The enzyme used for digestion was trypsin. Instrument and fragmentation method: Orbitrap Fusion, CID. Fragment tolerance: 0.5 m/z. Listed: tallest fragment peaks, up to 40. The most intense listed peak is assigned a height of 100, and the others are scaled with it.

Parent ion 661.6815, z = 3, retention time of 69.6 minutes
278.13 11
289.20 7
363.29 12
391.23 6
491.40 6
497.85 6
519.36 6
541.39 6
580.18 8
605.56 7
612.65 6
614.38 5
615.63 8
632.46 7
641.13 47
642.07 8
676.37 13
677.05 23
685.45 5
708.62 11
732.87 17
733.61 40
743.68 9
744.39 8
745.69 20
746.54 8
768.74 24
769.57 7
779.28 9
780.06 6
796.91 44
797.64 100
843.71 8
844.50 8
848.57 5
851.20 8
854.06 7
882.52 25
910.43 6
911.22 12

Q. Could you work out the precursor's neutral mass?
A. Result 1982.023 Da; calc: (m/z − 1.00728) × 3.

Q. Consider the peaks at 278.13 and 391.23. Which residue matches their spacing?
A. It works out to 113.10, which fits leucine or isoleucine (L/I) (residue mass 113.08).

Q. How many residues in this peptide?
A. 21 amino acid residues.

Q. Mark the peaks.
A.
* 289.20 = y2
* 882.52 = y7
* 612.65 = y12++
* 641.13 = y13++
* 676.37 = y14++
* 732.87 = y15++
* 768.74 = y16++
* 796.91 = y17++
* 910.43 = y20++
* 278.13 = b3
* 391.23 = b4
* 519.36 = b6
* 844.50 = y18-H2O++
* 614.38 = b7-H2O
* 685.45 = b8-H2O
* 363.29 = a4

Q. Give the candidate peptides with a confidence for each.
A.
1. YGGLGALAGAAAGALIDHDNR | confident, 99%

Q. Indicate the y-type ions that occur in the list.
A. y2, y7, y12, y13, y14, y15, y16, y17 and y20.